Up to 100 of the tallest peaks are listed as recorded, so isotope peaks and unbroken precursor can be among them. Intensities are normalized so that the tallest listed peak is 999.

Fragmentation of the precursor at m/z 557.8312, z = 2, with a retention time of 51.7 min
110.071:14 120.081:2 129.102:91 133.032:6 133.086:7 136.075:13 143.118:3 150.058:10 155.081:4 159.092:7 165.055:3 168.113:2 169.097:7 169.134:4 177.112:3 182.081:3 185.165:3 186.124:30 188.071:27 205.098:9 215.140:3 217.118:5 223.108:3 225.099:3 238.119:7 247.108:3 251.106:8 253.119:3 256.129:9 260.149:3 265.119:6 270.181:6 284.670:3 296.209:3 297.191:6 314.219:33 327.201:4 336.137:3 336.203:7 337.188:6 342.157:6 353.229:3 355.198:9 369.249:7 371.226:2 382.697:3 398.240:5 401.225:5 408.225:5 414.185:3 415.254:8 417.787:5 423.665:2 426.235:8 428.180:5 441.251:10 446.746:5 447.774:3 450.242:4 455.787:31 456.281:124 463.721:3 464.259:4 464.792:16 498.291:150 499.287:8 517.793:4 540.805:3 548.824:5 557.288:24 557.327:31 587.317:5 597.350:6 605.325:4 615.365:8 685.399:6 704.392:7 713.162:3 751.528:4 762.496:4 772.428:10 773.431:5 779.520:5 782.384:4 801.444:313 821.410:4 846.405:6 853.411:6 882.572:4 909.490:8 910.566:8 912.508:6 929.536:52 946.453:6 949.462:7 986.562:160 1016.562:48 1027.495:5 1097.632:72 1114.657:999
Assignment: KGKPVRIMW
How sure: secure
Next best: nothing close
Modified residues: none | Calculated mass: 1113.6481 Da | Matched intensity: 65% | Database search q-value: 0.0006 | Observed mass: 1113.648 Da | Stretches of unproven order: R6-I7
What each peak is:
159.092  imm. W
168.113  b2-H2O
169.097  b2-NH3
186.124  b2
205.098  y1
296.209  b3-H2O
297.191  b3-NH3
314.219  b3
336.137  y2
353.229  PVR internal
401.225  y6++
455.787  b8++
548.824  precursor-H2O++
587.317  y4-H2O
597.350  PVRIM internal
605.325  y4
704.392  y5
751.528  a7
762.496  b7-NH3
779.520  b7
801.444  y6
882.572  a8
910.566  b8
912.508  y7-NH3
929.536  y7
986.562  y8
1114.657  precursor

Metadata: Sample organism: Homo sapiens. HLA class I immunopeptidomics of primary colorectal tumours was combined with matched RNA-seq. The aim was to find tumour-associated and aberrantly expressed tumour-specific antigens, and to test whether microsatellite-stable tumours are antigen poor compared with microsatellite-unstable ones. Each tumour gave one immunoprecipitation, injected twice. Experimental condition: material: primary tumor tissue (colon); clinical group: colorectal adenocarcinoma; extract: HLA class I peptides (W6/32 immunoprecipitation). Digestion: none; peptides measured without protease treatment. What were the spectra measured on? Orbitrap Ascend.